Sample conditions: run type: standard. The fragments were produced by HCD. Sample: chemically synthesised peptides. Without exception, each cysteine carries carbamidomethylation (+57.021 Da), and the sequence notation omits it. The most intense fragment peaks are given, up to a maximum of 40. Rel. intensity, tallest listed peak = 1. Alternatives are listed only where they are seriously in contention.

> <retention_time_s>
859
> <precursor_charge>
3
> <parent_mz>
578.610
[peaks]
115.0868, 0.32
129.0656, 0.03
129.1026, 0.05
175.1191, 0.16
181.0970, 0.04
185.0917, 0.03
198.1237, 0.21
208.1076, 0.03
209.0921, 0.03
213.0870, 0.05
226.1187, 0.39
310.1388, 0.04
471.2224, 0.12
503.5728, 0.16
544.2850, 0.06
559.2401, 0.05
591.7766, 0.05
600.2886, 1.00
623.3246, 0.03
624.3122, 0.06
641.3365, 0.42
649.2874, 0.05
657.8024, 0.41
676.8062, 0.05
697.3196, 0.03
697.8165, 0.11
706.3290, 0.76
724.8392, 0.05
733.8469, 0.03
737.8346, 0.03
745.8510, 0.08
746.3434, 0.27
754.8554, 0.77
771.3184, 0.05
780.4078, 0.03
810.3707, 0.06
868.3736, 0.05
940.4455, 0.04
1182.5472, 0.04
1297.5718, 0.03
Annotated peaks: {"y1": 175.1191, "internal PD-CO": 185.0917, "a2": 198.1237, "b2-H2O": 208.1076, "b2-NH3": 209.0921, "internal PD": 213.0870, "b2": 226.1187, "internal PPD": 310.1388, "y13³⁺": 471.2224, "y14³⁺": 503.5728, "y5": 544.2850, "y11-NH3²⁺": 591.7766, "y11²⁺": 600.2886, "y6-H2O": 623.3246, "y6-NH3": 624.3122, "y6": 641.3365, "y12²⁺": 657.8024, "y13-H2O²⁺": 697.3196, "y13-NH3²⁺": 697.8165, "y13²⁺": 706.3290, "y14-H2O²⁺": 745.8510, "y14-NH3²⁺": 746.3434, "y14²⁺": 754.8554, "y7-NH3": 780.4078, "y15-NH3²⁺": 810.3707, "y8-NH3": 940.4455, "y11-NH3": 1182.5472, "y12-NH3": 1297.5718}
Leading candidate: PQPPDGGQCRPPGSQR - 0.99
Modifications: only the fixed ones; Formula: C70H112N26O24S; Calculated mass: 1732.8063 Da; Bonds covered: 7 of 15; Order not shown by the fragments: P1-Q2, G6-R10, P12-Q15